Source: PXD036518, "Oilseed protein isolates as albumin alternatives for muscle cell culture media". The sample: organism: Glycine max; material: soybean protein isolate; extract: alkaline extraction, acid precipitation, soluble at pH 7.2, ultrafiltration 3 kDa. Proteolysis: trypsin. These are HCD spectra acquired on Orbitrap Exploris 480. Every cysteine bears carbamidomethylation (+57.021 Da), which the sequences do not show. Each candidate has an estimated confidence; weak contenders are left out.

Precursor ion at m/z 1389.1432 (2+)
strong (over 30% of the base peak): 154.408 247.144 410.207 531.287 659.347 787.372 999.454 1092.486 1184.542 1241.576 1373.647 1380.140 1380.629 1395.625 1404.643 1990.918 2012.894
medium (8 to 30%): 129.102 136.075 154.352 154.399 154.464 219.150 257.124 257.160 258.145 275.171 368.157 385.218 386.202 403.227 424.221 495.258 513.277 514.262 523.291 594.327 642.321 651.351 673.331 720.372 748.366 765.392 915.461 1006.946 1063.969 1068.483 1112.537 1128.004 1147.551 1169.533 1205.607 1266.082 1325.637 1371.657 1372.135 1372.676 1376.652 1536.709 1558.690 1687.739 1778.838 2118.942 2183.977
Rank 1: VFYLAGNPDIEYPETMQQQQQQK plus a sodium ion in place of a proton (+21.982 Da), site not determined, fairly confident, 90%
From protein: Glycinin G4 (GY4, P02858); Residues: 186-208; Precursor neutral mass: 2776.272 Da
Peak labels: {"275.171": "y2", "403.227": "y3", "531.287": "y4", "659.347": "y5", "915.461": "y7", "1147.551": "y9", "1373.647": "y11", "1536.709": "y12", "1778.838": "y14", "2012.894": "y16", "1006.946": "y16(2+)", "1063.969": "y17(2+)", "2183.977": "y18", "1092.486": "y18(2+)", "1128.004": "y19(2+)", "1184.542": "y20(2+)", "1266.082": "y21(2+)", "247.144": "b2", "410.207": "b3", "523.291": "b4", "594.327": "b5", "651.351": "b6", "765.392": "b7", "999.454": "b9", "1112.537": "b10", "1241.576": "b11", "1404.643": "b12", "2118.942": "b18", "129.102": "y1-18", "257.160": "y2-18", "258.145": "y2-17", "385.218": "y3-18", "386.202": "y3-17", "513.277": "y4-18", "514.262": "y4-17", "642.321": "y5-17", "748.366": "b7-17", "219.150": "a2", "1376.652": "a12", "1380.140": "precursor-18(2+)", "1380.629": "precursor-17(2+)", "257.124": "int QQ", "424.221": "int FYL", "495.258": "int FYLA", "136.075": "imm(Y)"}